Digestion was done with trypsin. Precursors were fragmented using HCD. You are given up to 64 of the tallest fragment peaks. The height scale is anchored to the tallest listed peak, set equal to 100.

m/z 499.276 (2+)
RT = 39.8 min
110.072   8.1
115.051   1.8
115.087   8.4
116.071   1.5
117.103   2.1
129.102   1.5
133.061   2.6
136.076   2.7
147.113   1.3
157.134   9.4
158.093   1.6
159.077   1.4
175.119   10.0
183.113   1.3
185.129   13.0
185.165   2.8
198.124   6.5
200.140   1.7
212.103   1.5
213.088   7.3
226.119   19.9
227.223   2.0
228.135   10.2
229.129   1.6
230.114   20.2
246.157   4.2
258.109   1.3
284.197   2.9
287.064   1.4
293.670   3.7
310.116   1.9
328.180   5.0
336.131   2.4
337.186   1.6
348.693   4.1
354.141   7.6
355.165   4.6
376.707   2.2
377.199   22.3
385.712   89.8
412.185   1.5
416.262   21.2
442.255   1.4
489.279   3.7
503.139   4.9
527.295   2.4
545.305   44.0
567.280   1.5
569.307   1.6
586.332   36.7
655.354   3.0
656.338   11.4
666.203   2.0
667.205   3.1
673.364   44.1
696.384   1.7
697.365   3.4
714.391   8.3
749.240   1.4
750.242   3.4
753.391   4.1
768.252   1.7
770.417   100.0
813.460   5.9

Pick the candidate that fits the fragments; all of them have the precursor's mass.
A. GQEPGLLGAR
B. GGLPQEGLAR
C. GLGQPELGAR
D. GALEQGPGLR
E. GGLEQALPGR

B, that is, GGLPQEGLAR.

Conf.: near certain
Interpreted peaks: b2 at 115.05, internal LA-28 at 157.13, y1-17 at 158.09, y1 at 175.12, internal LA at 185.13, internal PQ-28 at 198.12, a3 at 200.14, internal PQ at 226.12, b3 at 228.14, y2-17 at 229.13, internal QE-28 at 230.11, y2 at 246.16, internal QE at 258.11, y6-18^2 at 328.18, y6^2 at 337.19, y7-18^2 at 376.71, y7-17^2 at 377.20, y7^2 at 385.71, internal PQEG at 412.19, y4 at 416.26, y8^2 at 442.26, y5-18 at 527.30, y5 at 545.31, y6-18 at 655.35, y6-17 at 656.34, y6 at 673.36, y7-17 at 753.39, y7 at 770.42